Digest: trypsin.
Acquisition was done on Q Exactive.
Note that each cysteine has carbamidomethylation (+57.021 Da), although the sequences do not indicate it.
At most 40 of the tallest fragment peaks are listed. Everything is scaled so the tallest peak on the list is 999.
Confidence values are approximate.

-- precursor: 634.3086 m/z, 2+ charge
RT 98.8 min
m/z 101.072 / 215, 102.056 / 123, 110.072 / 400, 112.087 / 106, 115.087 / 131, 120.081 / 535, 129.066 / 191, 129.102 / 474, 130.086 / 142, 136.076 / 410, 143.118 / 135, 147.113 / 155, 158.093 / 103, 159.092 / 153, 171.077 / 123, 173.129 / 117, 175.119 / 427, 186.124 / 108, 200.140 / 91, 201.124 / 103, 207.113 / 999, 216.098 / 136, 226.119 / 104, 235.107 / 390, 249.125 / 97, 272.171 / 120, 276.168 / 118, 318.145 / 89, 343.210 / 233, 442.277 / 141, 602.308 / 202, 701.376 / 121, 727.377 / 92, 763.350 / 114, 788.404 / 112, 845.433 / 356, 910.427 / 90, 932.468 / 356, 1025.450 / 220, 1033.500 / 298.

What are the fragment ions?
175.119 is y(1) +R, 272.171 is y(2) +P, 343.210 is y(3) +A, 442.277 is y(4) +V, 602.308 is y(5) +C, 701.376 is y(6) +V, 788.404 is y(7) +S, 845.433 is y(8) +G, 932.468 is y(9) +S, 1033.500 is y(10) +T, 235.107 is b(2) +SF, 158.093 is y(1)-NH3, 318.145 is b(3)-H2O, 207.113 is a(2), 249.125 is int. FT, 112.087 is R-NH3 immonium, 120.081 is F immonium

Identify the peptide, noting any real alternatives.
SFTSGSVCVAPR
Confidence: confident